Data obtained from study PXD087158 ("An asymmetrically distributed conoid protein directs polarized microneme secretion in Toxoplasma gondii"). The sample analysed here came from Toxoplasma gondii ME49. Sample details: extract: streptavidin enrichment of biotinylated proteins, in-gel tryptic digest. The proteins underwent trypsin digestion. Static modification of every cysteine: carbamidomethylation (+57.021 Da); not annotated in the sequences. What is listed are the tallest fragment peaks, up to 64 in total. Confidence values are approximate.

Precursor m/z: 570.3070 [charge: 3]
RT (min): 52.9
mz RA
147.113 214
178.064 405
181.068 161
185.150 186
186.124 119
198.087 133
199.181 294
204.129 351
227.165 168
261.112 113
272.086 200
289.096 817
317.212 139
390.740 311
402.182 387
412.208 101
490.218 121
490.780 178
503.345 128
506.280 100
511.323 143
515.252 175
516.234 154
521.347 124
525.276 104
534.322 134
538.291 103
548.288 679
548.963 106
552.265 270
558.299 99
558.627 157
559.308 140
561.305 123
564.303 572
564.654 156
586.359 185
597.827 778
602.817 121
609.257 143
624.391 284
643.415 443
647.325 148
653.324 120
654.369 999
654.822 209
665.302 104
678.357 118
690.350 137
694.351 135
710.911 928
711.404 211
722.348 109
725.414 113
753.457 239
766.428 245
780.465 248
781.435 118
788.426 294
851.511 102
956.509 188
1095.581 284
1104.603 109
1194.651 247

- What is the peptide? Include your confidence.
  1. CQIIVDEAHGLGVLGK (firm, 99%)

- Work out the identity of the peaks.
  147.11 = y1, 186.12 = y2-H2O, 289.10 = b2, 390.74 = y8 2+, 402.18 = b3, 490.78 = y10 2+, 548.29 = y11 2+, 564.30 = parent-H2O 3+, 597.83 = y12 2+, 643.42 = y7, 654.37 = y13 2+, 710.91 = y14 2+, 766.43 = y15-NH3 2+, 780.47 = y8, 851.51 = y9, 1095.58 = y11, 1194.65 = y12

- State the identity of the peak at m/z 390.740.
  The ion observed at m/z 390.740 is y8 2+. It represents the last 8 residues (HGLGVLGK), charge 2+.

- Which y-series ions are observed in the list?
  y1, y7, y8, y9, y10, y11, y12, y13 and y14.

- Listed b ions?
  b2 and b3.

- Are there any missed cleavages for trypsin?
  The peptide contains none.